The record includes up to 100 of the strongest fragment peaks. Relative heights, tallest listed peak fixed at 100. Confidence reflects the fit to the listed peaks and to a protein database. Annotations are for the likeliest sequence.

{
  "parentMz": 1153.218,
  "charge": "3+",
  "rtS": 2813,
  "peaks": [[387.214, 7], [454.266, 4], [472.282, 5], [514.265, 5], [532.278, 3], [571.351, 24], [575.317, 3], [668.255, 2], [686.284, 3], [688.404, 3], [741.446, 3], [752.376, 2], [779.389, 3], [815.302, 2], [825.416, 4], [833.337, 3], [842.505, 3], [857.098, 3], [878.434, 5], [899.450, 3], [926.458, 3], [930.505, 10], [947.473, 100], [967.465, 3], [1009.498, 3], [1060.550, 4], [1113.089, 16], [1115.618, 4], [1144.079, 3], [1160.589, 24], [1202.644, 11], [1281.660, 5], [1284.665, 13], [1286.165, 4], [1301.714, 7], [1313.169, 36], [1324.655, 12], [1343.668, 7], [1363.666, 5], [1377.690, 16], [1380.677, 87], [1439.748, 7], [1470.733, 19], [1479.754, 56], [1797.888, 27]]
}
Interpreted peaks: 571.351 (y5) | 741.446 (y7 +GI) | 842.505 (y8 +T) | 1115.618 (y10 +SW) | 1202.644 (y11 +S) | 1301.714 (y12 +V) | 1113.089 (y20++) | 1284.665 (y23++ +PM(ox)V) | 1313.169 (y24++ +G) | 1377.690 (y25++ +E) | 1470.733 (y27++ +GE) | 833.337 (b8) | 815.302 (b8-H2O) | 454.266 (internal-PVEK)
Candidate: AESETGEEGPM(ox)VTESDIQHIVSSWTGIPVEKV (prob. 90%)
Formula: C148H233N37O56S; Calculated monoisotopic mass: 3456.6243 Da; From protein: Chaperone protein ClpC1, chloroplastic (CLPC1, Q9FI56); Location: 560-591; Observed mass: 3456.632 Da; Order not fixed by the main ion series: A1-T5, G6-E7, P10-V12, T13-I20, S23-W24, G26-I27, P28-V32

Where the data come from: Species of origin: Arabidopsis thaliana. Conditions of this sample: material: rosette leaf, StrepTactin affinity eluate. Protease used: trypsin. These spectra were measured on Q Exactive.